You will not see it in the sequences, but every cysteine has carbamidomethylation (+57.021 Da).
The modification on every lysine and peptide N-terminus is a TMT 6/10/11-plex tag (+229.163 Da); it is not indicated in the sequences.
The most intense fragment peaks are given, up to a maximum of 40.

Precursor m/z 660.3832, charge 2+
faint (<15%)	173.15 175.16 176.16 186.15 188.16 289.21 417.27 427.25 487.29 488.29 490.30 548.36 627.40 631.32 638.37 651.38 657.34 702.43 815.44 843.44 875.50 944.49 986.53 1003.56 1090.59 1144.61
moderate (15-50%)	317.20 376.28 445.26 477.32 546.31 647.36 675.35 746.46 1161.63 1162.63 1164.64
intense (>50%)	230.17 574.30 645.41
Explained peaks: 376.28 -> y1 | 477.32 -> y2 | 548.36 -> y3 | 645.41 -> y4 | 746.46 -> y5 | 875.50 -> y6 | 1003.56 -> y7 | 317.20 -> b1 | 445.26 -> b2 | 574.30 -> b3 | 675.35 -> b4 | 843.44 -> b6 | 944.49 -> b7 | 627.40 -> y4-H2O | 986.53 -> y7-NH3 | 427.25 -> b2-H2O | 657.34 -> b4-H2O | 289.21 -> a1 | 417.27 -> a2 | 546.31 -> a3 | 647.36 -> a4 | 815.44 -> a6 | 651.38 -> precursor-H2O 2+ | 230.17 -> intact tag
Possible peptides:
1) SQETPATK, probability 0.99
Molecular formula: C51[13C]8H100N12[15N]2O19; Calculated monoisotopic mass: 1318.7498 Da; Matched intensity: 77%; Bond coverage: 7 of 7; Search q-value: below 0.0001; Source protein: U1 small nuclear ribonucleoprotein A (SNRPA, P09012); Location: 115-122; Taxon: Homo sapiens; Precursor neutral mass: 1318.752 Da; Order not fixed by the main ion series: none

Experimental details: Taxon: Homo sapiens. Recorded for this sample: run type: fraction series; material: cells; fraction: 3. The peptides result from digestion with trypsin. The instrument was Q Exactive HF, and the fragmentation method was HCD.